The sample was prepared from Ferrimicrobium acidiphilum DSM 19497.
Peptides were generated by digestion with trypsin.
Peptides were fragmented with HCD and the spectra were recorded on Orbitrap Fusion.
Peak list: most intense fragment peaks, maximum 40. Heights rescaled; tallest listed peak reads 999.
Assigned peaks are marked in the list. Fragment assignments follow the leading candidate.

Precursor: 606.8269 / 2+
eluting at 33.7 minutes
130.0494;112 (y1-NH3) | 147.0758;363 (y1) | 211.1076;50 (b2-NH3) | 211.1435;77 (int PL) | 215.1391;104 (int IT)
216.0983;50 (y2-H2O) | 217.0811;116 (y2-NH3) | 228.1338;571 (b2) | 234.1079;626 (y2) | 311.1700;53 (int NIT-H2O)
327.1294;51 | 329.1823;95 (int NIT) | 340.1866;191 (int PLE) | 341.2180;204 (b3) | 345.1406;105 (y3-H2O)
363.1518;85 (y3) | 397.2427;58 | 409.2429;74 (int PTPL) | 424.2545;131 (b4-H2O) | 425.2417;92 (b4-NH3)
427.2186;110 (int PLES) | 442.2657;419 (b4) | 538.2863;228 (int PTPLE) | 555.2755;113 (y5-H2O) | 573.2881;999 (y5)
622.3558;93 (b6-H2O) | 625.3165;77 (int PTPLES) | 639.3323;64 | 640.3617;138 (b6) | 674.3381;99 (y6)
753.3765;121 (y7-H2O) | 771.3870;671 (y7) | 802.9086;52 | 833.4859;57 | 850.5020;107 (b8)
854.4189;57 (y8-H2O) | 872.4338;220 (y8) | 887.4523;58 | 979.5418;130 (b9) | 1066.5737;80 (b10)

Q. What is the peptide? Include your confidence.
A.
  LNITPTPLESQ (0.99)

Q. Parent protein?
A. Foldase protein PrsA (prsA, A0A0D8FUV8), residues 96 to 106.

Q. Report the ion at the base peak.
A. The peak at m/z 573.2881 is assigned to y5, which represents the last 5 residues (PLESQ), charge 1+.

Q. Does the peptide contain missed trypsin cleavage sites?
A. There are none.